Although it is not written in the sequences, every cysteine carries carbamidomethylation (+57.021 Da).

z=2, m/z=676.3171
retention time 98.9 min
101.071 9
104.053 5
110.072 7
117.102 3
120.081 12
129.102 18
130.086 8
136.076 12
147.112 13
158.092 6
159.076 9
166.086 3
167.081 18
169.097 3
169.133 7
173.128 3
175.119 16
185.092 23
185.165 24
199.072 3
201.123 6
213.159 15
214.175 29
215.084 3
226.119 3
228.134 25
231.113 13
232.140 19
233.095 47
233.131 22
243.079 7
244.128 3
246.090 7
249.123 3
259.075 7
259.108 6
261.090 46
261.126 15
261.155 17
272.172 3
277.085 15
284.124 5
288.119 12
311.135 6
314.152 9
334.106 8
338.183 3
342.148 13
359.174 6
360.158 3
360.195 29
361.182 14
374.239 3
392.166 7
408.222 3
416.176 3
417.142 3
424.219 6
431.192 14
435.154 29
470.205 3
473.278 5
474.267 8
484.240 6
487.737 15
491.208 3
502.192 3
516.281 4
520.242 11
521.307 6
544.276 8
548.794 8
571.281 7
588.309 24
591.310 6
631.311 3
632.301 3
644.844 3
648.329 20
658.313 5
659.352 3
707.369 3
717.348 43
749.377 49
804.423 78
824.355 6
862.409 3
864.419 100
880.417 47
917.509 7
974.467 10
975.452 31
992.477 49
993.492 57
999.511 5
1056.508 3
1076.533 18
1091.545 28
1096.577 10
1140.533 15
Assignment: unassigned
Measured neutral mass: 1350.620 Da

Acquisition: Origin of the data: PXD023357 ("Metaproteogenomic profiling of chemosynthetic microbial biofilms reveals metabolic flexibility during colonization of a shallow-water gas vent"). Sample details: organism: microbial mat metagenome (Epsilon- and Gammaproteobacteria); material: filamentous microbial biofilm; setting: shallow-water marine gas vent, about 3 m depth; extract: total protein, Laemmli buffer and urea, in-gel trypsin digest; method: label-free nanoLC-MS/MS, C18, Q Exactive HF, data-dependent acquisition. The peptides result from digestion with trypsin.